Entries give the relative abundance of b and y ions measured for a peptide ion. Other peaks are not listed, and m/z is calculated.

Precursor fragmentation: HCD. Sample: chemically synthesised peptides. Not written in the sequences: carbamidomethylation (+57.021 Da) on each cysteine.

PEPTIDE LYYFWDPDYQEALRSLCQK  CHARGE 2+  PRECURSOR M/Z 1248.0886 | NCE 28
275.171:6.03 [y2]
277.155:32.52 [b2]
435.202:15.31 [y3]
440.218:52.44 [b3]
548.286:1.65 [y4]
587.286:27.61 [b4]
635.318:9.05 [y5]
773.366:18.40 [b5]
791.419:11.03 [y6]
804.396:100.00 [y13 2+]
861.909:15.72 [y14 2+]
888.393:75.29 [b6]
904.503:6.04 [y7]
954.949:26.25 [y15 2+]
975.540:12.92 [y8]
1028.483:44.87 [y16 2+]
1100.472:7.18 [b8]
1104.583:8.14 [y9]
1110.015:46.14 [y17 2+]
1175.036:4.93 [b18 2+]
1191.547:5.20 [y18 2+]
1232.642:8.36 [y10]
1263.536:2.22 [b9]
1395.705:25.12 [y11]
1607.785:76.95 [y13]
1722.812:13.83 [y14]

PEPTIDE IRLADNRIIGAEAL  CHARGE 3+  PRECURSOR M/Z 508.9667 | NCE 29
132.102:25.27 [y1]
203.139:10.98 [y2]
270.192:0.58 [b2]
332.182:0.24 [y3]
383.277:0.12 [b3]
420.246:1.47 [b7 2+]
476.788:1.19 [b8 2+]
533.330:3.67 [b9 2+]
561.841:5.26 [b10 2+]
569.341:7.17 [b5]
597.359:19.73 [b11 2+]
661.881:100.00 [b12 2+]
697.399:57.32 [b13 2+]

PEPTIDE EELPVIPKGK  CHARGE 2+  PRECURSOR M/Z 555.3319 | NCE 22
147.113:2.18 [y1]
259.092:39.58 [b2]
369.747:39.67 [y7 2+]
372.177:31.64 [b3]
426.289:24.24 [y8 2+]
429.282:32.18 [y4]
482.279:1.69 [b9 2+]
490.811:2.21 [y9 2+]
542.366:8.10 [y5]
568.298:2.73 [b5]
641.434:3.55 [y6]
681.382:9.63 [b6]
738.487:100.00 [y7]
851.571:10.04 [y8]

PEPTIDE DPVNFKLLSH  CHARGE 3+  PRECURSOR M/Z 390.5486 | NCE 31
156.077:100.00 [y1]
213.087:7.82 [b2]
235.142:3.41 [y4 2+]
243.109:51.86 [y2]
299.190:3.61 [y5 2+]
356.193:33.30 [y3]
372.724:11.66 [y6 2+]
429.745:30.62 [y7 2+]
469.277:37.21 [y4]
479.279:24.23 [y8 2+]
527.806:10.58 [y9 2+]
597.372:14.40 [y5]
744.440:13.71 [y6]
858.483:8.95 [y7]

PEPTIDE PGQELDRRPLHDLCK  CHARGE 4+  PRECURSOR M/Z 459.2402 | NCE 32
147.113:16.98 [y1]
155.081:12.90 [b2]
283.140:3.88 [b3]
307.143:9.73 [y2]
388.216:5.50 [b10 3+]
398.889:7.94 [y9 3+]
420.228:7.78 [y3]
472.244:23.16 [b12 3+]
474.926:3.90 [y11 3+]
509.939:4.34 [b13 3+]
525.278:6.64 [b9 2+]
535.254:2.80 [y4]
560.626:11.10 [y13 3+]
563.283:4.24 [b14 3+]
579.634:100.00 [y14 3+]
597.830:7.73 [y9 2+]
640.294:5.18 [b6]
650.349:6.02 [b11 2+]
672.313:2.98 [y5]
707.863:16.92 [b12 2+]
764.405:3.81 [b13 2+]
796.395:4.64 [b7]

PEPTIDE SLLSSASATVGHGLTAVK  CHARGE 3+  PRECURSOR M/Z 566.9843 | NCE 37
147.113:26.25 [y1]
201.123:100.00 [b2]
246.181:13.50 [y2]
314.207:8.67 [b3]
317.218:7.95 [y3]
363.219:1.96 [y7 2+]
391.730:5.03 [y8 2+]
418.266:12.37 [y4]
441.264:4.10 [y9 2+]
491.788:10.59 [y10 2+]
527.306:8.62 [y11 2+]
531.350:4.46 [y5]
556.291:1.36 [b12 2+]
570.822:15.09 [y12 2+]
588.372:28.74 [y6]
606.341:8.25 [y13 2+]
641.344:3.54 [b14 2+]
649.857:10.02 [y14 2+]
693.373:12.23 [y15 2+]
725.430:21.67 [y7]
749.915:1.37 [y16 2+]
782.452:68.21 [y8]
881.520:29.13 [y9]
982.568:35.84 [y10]
1053.605:19.84 [y11]
1140.637:21.35 [y12]
1211.674:5.54 [y13]
1298.706:1.68 [y14]

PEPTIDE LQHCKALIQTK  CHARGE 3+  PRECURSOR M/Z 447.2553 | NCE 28
147.113:17.72 [y1]
242.150:21.64 [b2]
248.160:8.97 [y2]
334.171:10.33 [b5 2+]
369.689:14.16 [b6 2+]
376.219:13.20 [y3]
426.231:10.27 [b7 2+]
481.279:11.73 [y8 2+]
489.303:16.37 [y4]
549.808:100.00 [y9 2+]
602.387:13.40 [y5]
613.837:15.31 [y10 2+]
673.424:14.75 [y6]

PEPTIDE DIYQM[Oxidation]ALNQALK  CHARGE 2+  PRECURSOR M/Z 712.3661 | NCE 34
147.113:76.46 [y1]
229.118:76.51 [b2]
260.197:47.73 [y2]
331.234:39.11 [y3]
392.182:19.03 [b3]
452.750:3.69 [y8 2+]
459.293:25.73 [y4]
516.779:8.47 [y9 2+]
520.240:12.72 [b4]
573.336:72.22 [y5]
598.311:11.29 [y10 2+]
667.276:10.46 [b5]
686.420:55.13 [y6]
738.313:8.92 [b6]
757.457:100.00 [y7]
904.492:81.79 [y8]
1032.551:21.62 [y9]
1195.614:11.66 [y10]